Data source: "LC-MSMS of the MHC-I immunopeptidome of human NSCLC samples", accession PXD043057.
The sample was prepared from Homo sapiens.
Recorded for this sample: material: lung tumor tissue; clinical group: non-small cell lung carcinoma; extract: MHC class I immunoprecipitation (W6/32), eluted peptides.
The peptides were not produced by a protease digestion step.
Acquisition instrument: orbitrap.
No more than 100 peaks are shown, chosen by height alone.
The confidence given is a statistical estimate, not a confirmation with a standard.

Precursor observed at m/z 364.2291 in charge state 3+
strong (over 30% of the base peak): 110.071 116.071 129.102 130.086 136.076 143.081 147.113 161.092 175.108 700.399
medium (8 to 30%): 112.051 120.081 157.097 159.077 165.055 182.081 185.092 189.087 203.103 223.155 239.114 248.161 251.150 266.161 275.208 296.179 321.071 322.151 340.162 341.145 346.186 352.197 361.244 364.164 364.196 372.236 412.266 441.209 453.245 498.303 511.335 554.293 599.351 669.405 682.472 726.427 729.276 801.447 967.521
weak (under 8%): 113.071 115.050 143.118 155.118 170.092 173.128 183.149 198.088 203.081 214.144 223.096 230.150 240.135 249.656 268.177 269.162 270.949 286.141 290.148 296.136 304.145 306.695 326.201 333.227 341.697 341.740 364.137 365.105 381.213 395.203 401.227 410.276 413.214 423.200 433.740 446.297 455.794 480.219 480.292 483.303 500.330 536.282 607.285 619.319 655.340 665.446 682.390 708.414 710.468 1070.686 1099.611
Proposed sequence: KRSKPIKAY
Certainty: 0.90
Runners-up: -
Precursor error: -0.4 ppm
Matched intensity: 8%
Cleavages seen: 4 of 8
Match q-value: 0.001
Protein match: FYVE, RhoGEF and PH domain-containing protein 6 (FGD6, Q6ZV73)
Residues: 683-691
Neutral mass: 1089.665 Da
Annotated peaks: immonium Y = 136.076, y1+ = 182.081, b2-NH3+ = 268.177, y5++ = 296.179, b3+ = 372.236, y3+ = 381.213, b8-H2O++ = 446.297, b4-NH3+ = 483.303, b4+ = 500.330, a6+ = 682.472, b6+ = 710.468
Looks chimeric with: STTTTTHITK, 3+, precursor 364.20. Ions: y1+ = 147.113, b2+ = 189.087, y2+ = 248.161, y3+ = 361.244, y4+ = 498.303, y5+ = 599.351, y6+ = 700.399, y7+ = 801.447